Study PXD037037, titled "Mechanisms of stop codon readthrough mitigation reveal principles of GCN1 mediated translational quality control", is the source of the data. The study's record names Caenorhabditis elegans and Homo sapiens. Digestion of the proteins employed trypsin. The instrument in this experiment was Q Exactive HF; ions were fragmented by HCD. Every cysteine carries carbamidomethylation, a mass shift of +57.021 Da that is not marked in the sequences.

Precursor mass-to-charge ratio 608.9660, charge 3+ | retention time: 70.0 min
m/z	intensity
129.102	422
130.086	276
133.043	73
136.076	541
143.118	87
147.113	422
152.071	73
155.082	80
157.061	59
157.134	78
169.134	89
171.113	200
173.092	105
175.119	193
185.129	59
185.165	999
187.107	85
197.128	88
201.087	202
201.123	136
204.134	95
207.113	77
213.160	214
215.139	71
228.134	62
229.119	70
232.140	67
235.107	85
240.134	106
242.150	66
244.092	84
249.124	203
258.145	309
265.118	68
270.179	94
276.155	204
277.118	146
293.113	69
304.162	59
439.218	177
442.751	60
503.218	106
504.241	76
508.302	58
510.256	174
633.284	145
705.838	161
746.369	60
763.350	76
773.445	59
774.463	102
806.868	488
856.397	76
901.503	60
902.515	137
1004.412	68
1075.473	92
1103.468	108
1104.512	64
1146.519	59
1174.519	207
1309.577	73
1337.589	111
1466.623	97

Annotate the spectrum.
| m/z | ion |
|---|---|
| 147.113 | y1 |
| 276.155 | y2 |
| 439.218 | y3 |
| 510.256 | y4 |
| 705.838 | y11^2 |
| 763.350 | y12^2 |
| 806.868 | y13^2 |
| 856.397 | y14^2 |
| 213.160 | b2 |
| 1103.468 | b9 |
| 129.102 | y1-H2O |
| 130.086 | y1-NH3 |
| 258.145 | y2-H2O |
| 185.165 | a2 |
| 143.118 | int VA-CO |
| 171.113 | int VA |
| 187.107 | int VS |
| 207.113 | int AY-CO |
| 235.107 | int AY |
| 244.092 | int QD |
| 265.118 | int YE-CO |
| 293.113 | int YE |
| 133.043 | immonium C(cam) |
| 136.076 | immonium Y |

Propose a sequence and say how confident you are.
- LVSDCEQDRLVAYEK, probability 0.99

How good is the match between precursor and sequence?
+2.1 ppm, based on a calculated m/z of 608.9647.

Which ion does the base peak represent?
You are looking at a2 at m/z 185.165, which corresponds to the first 2 residues (LV), charge 1+, minus CO.